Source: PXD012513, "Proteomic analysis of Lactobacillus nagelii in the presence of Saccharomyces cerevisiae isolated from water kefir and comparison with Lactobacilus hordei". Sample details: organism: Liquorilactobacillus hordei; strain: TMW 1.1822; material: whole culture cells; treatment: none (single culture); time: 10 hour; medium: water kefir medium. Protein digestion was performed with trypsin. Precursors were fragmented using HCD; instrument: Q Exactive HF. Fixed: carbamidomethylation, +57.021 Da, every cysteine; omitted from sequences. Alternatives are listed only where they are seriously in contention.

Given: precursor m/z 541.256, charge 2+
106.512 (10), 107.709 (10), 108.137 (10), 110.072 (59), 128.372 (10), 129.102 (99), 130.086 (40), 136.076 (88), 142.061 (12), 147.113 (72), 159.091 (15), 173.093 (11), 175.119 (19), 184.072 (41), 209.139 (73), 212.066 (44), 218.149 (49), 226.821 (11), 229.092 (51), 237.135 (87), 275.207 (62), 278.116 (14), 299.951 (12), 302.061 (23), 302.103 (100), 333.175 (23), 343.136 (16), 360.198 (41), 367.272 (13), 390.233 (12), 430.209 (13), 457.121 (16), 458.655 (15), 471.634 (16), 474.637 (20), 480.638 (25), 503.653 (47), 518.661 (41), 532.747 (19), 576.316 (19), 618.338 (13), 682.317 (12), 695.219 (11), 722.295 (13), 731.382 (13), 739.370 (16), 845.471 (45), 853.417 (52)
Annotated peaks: 147.113 y1, 275.207 y2, 390.233 y3, 576.316 y4, 739.370 y5, 853.417 y6, 229.092 b2, 343.136 b3, 129.102 y1-H2O, 130.086 y1-NH3, 212.066 b2-NH3, 532.747 precursor-NH3++, 430.209 internal WDK, 136.076 immonium Y, 159.091 immonium W
Potential peptides:
#1 NNNYWDKK - 99%
Intensity explained: 40% | Bond coverage: 6 of 7 | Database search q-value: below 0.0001